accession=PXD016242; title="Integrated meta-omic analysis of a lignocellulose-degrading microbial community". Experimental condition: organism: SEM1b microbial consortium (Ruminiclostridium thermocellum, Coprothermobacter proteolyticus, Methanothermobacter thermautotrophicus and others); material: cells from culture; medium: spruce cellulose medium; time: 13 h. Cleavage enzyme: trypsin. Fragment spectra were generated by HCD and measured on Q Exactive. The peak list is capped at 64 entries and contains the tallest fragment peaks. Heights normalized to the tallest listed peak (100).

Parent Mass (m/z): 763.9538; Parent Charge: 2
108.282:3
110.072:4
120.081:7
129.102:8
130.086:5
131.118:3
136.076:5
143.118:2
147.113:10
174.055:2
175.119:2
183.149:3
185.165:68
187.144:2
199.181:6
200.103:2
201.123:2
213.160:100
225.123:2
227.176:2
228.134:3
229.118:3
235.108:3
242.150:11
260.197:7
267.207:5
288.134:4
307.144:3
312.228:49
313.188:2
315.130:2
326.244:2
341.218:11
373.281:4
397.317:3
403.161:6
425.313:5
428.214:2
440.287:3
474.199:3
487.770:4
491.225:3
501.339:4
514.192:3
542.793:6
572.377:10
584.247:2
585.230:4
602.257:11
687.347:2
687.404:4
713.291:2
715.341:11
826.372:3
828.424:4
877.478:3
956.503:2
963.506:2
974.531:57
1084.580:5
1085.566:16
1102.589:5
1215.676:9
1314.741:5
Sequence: VIVIQPW[Trp->Kynurenin]DAQILK - fairly confident
Modifications: oxidation to kynurenine on W7
Formula: C72H119N17O19
Calculated mass: 1525.8868 Da
Share of listed intensity explained: 85%
Source protein: Ribosome-recycling factor (frr, A3DE56)
Protein positions: 62-74
Taxon: Acetivibrio thermocellus
Residues the ladder does not order: V1-I2
Fragment ions:
| m/z | ion |
|---|---|
| 129.102 | y1-18 |
| 130.086 | y1-17 |
| 147.113 | y1 |
| 185.165 | a2 |
| 199.181 | int(IL-28) |
| 200.103 | int(AQ) |
| 213.160 | b2 |
| 227.176 | int(IL) |
| 242.150 | int(IQ) |
| 260.197 | y2 |
| 288.134 | int(PW[Trp->Kynurenin]) |
| 312.228 | b3 |
| 313.188 | int(AQI) |
| 315.130 | int(DAQ) |
| 326.244 | int(IVI) |
| 341.218 | int(VIQ) |
| 373.281 | y3 |
| 397.317 | a4 |
| 403.161 | int(PW[Trp->Kynurenin]D) |
| 425.313 | b4 |
| 428.214 | int(DAQI) |
| 474.199 | int(PW[Trp->Kynurenin]DA) |
| 487.770 | y8^2 |
| 501.339 | y4 |
| 542.793 | y9-18^2 |
| 572.377 | y5 |
| 602.257 | int(PW[Trp->Kynurenin]DAQ) |
| 687.404 | y6 |
| 715.341 | int(PW[Trp->Kynurenin]DAQI) |
| 877.478 | y7 |
| 974.531 | y8 |
| 1084.580 | y9-18 |
| 1085.566 | y9-17 |
| 1102.589 | y9 |
| 1215.676 | y10 |
| 1314.741 | y11 |